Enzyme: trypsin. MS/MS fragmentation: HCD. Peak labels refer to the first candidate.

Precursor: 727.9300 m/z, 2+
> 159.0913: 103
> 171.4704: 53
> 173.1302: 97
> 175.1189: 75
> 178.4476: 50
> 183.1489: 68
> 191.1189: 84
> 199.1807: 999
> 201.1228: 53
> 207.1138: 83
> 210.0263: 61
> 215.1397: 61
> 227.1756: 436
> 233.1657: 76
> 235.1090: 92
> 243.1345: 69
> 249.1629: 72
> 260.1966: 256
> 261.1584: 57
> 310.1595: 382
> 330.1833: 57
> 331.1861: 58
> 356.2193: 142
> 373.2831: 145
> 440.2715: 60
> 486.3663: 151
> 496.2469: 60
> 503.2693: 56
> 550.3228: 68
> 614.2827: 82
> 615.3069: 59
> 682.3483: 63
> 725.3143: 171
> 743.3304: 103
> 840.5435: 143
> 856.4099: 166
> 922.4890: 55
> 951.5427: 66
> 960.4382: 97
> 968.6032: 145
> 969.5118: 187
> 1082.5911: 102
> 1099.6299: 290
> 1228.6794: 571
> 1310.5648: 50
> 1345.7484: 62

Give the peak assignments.
260.1966 → y2
373.2831 → y3
486.3663 → y4
840.5435 → y5
968.6032 → y6
1099.6299 → y7
550.3228 → y7 2+
1228.6794 → y8
227.1756 → b2
356.2193 → b3
615.3069 → b5
1082.5911 → b7
199.1807 → a2
215.1397 → int. IE-CO
243.1345 → int. IE
614.2827 → int. MQK(+226.08)

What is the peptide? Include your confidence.
IIEMQK(+226.08)ILIK [90%]

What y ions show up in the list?
y2, y3, y4, y5, y6, y7 and y8.

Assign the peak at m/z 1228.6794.
m/z 1228.6794, ion y8, the last 8 residues (EMQKILIK), charge 1+.